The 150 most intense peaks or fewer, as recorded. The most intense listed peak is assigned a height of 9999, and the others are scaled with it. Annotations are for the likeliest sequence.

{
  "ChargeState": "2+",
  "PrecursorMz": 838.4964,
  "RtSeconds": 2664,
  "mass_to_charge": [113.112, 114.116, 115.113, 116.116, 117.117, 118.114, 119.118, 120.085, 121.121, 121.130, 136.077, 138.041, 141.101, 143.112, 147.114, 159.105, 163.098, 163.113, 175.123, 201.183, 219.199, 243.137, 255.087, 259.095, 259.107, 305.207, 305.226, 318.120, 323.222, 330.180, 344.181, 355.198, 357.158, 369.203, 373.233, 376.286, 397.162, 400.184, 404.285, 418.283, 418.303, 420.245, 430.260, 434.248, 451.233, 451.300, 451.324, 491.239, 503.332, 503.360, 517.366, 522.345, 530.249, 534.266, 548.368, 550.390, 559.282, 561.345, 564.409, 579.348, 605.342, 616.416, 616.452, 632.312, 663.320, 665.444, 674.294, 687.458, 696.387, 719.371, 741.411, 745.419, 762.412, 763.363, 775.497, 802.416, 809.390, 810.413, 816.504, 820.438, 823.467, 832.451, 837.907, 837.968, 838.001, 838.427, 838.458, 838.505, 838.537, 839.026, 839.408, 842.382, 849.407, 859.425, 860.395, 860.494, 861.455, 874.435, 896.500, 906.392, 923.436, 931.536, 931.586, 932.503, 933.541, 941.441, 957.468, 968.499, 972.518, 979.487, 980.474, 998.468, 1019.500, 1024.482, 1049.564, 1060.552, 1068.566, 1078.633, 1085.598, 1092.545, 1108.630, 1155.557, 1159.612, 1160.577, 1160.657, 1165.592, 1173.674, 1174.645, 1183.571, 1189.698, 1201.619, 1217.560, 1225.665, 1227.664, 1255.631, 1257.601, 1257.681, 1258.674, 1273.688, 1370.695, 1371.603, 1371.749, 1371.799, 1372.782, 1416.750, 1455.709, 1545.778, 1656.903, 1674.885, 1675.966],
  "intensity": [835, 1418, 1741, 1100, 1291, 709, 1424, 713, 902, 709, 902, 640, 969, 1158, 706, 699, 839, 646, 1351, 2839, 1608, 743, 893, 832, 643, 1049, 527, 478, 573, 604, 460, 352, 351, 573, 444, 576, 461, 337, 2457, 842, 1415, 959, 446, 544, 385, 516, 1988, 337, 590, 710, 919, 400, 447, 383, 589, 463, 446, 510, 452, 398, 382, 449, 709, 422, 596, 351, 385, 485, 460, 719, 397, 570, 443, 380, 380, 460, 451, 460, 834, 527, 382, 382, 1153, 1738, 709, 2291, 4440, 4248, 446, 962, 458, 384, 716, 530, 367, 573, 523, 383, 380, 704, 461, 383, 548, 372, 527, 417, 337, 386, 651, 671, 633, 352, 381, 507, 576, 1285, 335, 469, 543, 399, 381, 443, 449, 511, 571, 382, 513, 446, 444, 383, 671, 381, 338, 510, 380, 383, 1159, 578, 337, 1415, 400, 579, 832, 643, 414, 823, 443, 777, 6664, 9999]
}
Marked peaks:
ion	m/z
y1 +K(itraq8)	451.32
y4 +DFF	860.49
y6 +AE	1060.55
y7 +V	1159.61
b1 +(itraq8)-I	418.30
b2 +V	517.37
b4 +VA	687.46
b5 +E	816.50
b6 +D	931.54
b8 +FF	1225.67
reporter ion	113.11
reporter ion	114.12
reporter ion	115.11
reporter ion	116.12
reporter ion	117.12
reporter ion	118.11
reporter ion	119.12
reporter ion	121.12
Best hit: (itraq8)-IVVAEDFFK(itraq8)
Est. probability: 0.80
Runners-up: (itraq8)-LVVAEDFFK(itraq8) (prob. 0.05)
Leucine and isoleucine cannot be told apart here.
Observed mass: 1674.978 Da

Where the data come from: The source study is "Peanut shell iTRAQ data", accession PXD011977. The biological source of the sample is Arachis hypogaea. Sample conditions: run type: fraction series; material: shell; extract: high-pH reversed-phase peptide fraction; itraq channels: mixed treatment conditions. The protein sample was treated with trypsin for digestion. Instrument for these spectra: TripleTOF 5600.